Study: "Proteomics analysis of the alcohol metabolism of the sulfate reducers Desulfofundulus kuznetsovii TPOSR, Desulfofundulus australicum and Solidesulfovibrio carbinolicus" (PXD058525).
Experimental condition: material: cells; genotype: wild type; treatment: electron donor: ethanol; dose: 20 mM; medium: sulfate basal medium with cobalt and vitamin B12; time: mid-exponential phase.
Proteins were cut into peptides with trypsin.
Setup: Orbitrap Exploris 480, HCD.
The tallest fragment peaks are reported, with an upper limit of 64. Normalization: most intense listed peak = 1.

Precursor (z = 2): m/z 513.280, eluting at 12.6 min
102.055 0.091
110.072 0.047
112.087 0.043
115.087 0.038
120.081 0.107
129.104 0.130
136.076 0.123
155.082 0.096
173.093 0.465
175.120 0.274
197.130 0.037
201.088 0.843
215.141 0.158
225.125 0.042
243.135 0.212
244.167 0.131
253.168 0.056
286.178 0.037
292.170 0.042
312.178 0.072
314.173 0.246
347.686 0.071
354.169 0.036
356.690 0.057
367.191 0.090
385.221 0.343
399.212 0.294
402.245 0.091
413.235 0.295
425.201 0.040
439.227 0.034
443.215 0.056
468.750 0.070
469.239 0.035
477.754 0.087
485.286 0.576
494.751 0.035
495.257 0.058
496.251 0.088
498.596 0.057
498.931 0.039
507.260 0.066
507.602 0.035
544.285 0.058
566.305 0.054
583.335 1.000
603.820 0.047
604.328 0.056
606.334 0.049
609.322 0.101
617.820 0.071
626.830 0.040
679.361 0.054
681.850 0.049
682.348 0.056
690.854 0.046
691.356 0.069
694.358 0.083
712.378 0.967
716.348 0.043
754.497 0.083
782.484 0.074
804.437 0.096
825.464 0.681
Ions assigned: 175.120 [y1], 312.178 [y2], 399.212 [y3], 583.335 [y5], 292.170 [y5^2], 712.378 [y6], 356.690 [y6^2], 825.464 [y7], 413.235 [y7^2], 477.754 [y8^2], 201.088 [b2], 314.173 [b3], 443.215 [b4], 566.305 [y5-NH3], 694.358 [y6-H2O], 347.686 [y6-H2O^2], 468.750 [y8-H2O^2], 469.239 [y8-NH3^2], 425.201 [b4-H2O], 609.322 [b6-H2O], 173.093 [a2], 286.178 [a3], 215.141 [int. EL-CO], 225.125 [int. EL-H2O], 243.135 [int. EL], 102.055 [Imm-E], 110.072 [Imm-H], 112.087 [Imm-R-NH3]
ID: AELEALSHR
Probability: 90%
Mods: none
Molecular formula: C43H72N14O15
Calculated mass: 1024.5302 Da
Intensity explained: 67%
Bonds covered: 7 of 8
Protein: Phosphoenolpyruvate--protein phosphotransferase (ptsP, A0A4V0YR48)
Residues the ladder does not order: A5-L6